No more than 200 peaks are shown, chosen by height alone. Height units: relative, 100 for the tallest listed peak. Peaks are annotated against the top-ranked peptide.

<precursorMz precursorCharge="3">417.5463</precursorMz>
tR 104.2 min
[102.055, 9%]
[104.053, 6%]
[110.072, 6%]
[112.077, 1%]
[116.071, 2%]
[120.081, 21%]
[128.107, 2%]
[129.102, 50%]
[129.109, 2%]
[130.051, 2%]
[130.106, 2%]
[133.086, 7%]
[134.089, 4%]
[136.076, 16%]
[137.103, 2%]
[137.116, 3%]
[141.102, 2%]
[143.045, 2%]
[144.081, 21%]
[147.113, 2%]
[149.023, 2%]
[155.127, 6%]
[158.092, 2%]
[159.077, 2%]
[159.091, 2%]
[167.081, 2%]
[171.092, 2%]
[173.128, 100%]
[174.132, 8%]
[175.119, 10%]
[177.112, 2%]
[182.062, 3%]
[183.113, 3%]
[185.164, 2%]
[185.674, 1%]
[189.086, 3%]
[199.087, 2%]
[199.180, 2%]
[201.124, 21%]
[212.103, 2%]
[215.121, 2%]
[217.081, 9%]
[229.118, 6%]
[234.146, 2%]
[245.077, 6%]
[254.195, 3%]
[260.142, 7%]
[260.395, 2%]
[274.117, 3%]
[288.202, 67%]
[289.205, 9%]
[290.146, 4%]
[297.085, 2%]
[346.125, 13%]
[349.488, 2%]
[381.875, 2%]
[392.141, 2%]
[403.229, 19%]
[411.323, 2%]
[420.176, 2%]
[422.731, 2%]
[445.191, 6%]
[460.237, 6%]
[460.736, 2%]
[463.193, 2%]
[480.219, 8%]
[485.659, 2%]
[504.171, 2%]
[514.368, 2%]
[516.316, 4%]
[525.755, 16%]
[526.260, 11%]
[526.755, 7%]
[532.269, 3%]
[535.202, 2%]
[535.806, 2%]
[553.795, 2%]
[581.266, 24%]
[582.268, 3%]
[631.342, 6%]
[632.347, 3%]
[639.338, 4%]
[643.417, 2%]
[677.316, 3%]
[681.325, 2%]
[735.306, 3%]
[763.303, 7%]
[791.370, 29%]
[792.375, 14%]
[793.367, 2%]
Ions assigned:
ion	m/z
y1	175.119
y2	288.202
y3	403.229
y4	516.316
y5	631.342
y6	791.370
y7(2+)	460.237
y8(2+)	525.755
b2	201.124
y1-NH3	158.092
b2-H2O	183.113
a2	173.128
int(DI)	229.118
int(MK)	260.142
int(MKC(+57.02))	420.176
int(MKC(+57.02)D)	535.202
immonium M	104.053
a2 iso1	174.132
y2 iso1	289.205
y7(2+) iso1	460.736
y8(2+) iso1	526.260
y5 iso1	632.347
y6 iso1	792.375
Peptide call: SIMKC(+57.02)DIDIR 0.99
Elemental formula: C51H91N15O17S2; Error: +1.0 ppm; Bond coverage: 8 of 9; Stretches of unproven order: S1-I2

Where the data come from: Organism of origin: Homo sapiens. Experimental condition: material: FFPE prostate tissue; method: super-SILAC spike-in, SAX fractionation, Q Exactive. Fragmented using HCD.